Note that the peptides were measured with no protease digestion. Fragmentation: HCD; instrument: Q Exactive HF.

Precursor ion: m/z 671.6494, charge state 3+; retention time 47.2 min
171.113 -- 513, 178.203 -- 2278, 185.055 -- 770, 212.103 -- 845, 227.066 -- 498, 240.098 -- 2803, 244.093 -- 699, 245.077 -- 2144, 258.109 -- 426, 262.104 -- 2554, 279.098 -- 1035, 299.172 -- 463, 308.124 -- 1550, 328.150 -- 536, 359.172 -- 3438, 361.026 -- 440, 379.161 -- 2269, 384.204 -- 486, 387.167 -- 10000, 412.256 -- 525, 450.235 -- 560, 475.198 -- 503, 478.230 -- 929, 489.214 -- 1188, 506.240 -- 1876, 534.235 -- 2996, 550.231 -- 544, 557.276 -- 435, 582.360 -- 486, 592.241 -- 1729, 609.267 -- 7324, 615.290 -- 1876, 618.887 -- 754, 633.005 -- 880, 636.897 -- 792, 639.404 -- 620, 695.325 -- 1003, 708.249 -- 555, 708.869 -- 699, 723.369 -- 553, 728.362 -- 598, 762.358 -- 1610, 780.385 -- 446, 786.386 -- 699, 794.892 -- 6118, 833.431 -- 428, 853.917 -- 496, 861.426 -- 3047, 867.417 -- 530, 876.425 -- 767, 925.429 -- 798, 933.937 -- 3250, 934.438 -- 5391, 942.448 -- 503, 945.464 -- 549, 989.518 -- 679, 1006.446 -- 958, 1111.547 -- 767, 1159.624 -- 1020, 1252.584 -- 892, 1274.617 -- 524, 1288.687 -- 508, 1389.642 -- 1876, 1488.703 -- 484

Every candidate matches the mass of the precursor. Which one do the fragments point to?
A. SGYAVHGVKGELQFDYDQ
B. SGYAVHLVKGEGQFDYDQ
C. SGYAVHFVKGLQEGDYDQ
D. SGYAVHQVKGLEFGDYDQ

Answer: C, SGYAVHFVKGLQEGDYDQ.

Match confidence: 0.99
Peak labels: y2-H2O 244.093, y2-NH3 245.077, y2 262.104, int GLQ 299.172, b3 308.124, b4 379.161, int VHF 384.204, a5 450.235, b5 478.230, b6 615.290, y6-H2O 708.249, b13++ 708.869, b7 762.358, b15-NH3++ 786.386, b15++ 794.892, a8 833.431, b8 861.426, b16-H2O++ 867.417, b16++ 876.425, b17-NH3++ 925.429, b17++ 933.937, b17++ isotope 934.438, b9 989.518, b11 1159.624